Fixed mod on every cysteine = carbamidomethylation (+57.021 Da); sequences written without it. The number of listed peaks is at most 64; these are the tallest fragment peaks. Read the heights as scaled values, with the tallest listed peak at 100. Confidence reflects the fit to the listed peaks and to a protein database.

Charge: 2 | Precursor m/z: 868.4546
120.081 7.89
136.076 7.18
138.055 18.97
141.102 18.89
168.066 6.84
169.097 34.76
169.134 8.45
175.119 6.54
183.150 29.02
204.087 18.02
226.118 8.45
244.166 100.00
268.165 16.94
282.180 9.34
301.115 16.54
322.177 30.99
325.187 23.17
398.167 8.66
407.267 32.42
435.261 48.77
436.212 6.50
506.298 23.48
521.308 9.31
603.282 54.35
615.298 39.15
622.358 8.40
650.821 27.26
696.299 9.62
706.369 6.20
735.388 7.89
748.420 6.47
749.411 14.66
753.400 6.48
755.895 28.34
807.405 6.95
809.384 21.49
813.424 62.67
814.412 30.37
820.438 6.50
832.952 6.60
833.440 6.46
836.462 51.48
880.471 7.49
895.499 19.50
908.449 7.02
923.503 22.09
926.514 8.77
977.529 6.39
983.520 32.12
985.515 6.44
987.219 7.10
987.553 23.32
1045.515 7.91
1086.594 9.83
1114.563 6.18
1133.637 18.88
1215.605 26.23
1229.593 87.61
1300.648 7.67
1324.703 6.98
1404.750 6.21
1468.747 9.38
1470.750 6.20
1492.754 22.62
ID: APVGPVTMGLPLPM[Oxidation]DPK (strong)
Molecular formula: C78H130N18O22S2; Monoisotopic mass: 1734.9049 Da; Explained intensity: 44%; Backbone bonds with an ion: 9 of 16; Order not shown by the fragments: A1-P2, P5-V6, G9-L10, P11-L12, P13-D15, P16-K17
Peak assignments:
141.102 → a2+
169.097 → b2+
244.166 → y2+
268.165 → b3+
325.187 → b4+
521.308 → b6+
603.282 → y5+
622.358 → b7+
706.369 → y13++
735.388 → b8-H2O+
753.400 → b8+
813.424 → y7+
836.462 → prec-CH4SO++
923.503 → b10+
983.520 → y9+
1114.563 → y10+
1133.637 → b12+
1215.605 → y11+
1404.750 → y14-CH4SO+
1468.747 → y14+
1492.754 → b15+

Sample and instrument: Source organism: Homo sapiens. Sample conditions: strain: U2OS; extract: His10-SUMO-2 conjugate purification (denaturing). Proteolysis was carried out with trypsin. The experiment used HCD for fragmentation.